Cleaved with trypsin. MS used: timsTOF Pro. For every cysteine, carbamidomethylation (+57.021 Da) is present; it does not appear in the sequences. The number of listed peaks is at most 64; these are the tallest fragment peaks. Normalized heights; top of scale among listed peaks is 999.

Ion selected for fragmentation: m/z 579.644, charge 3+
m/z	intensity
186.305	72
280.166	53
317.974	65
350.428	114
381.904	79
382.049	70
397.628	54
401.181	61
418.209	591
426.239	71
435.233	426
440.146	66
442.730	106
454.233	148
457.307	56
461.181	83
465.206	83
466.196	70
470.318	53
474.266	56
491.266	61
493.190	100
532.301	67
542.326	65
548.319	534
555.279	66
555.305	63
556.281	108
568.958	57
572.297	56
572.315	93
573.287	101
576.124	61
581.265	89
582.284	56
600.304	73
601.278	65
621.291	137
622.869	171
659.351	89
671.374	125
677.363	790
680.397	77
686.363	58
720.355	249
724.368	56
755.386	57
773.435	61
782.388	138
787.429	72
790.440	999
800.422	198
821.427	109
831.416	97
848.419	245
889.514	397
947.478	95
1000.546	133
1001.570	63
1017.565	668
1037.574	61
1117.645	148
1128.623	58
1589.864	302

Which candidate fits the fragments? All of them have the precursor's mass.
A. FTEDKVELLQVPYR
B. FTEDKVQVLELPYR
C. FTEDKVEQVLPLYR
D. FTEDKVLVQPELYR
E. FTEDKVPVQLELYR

B, i.e. FTEDKVQVLELPYR. Match counts for b and y ions: 8 for A, 14 for B, 8 for C, 8 for D and 7 for E.

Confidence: very high
Peak annotations: [(418.209, "y3-NH3"), (435.233, "y3"), (493.190, "b4"), (548.319, "y4"), (621.291, "b5"), (622.869, "y10++"), (659.351, "y5-H2O"), (671.374, "y11-H2O++"), (677.363, "y5"), (680.397, "y11++"), (720.355, "b6"), (773.435, "y6-NH3"), (790.440, "y6"), (848.419, "b7"), (889.514, "y7"), (947.478, "b8"), (1000.546, "y8-NH3"), (1017.565, "y8"), (1589.864, "y13")]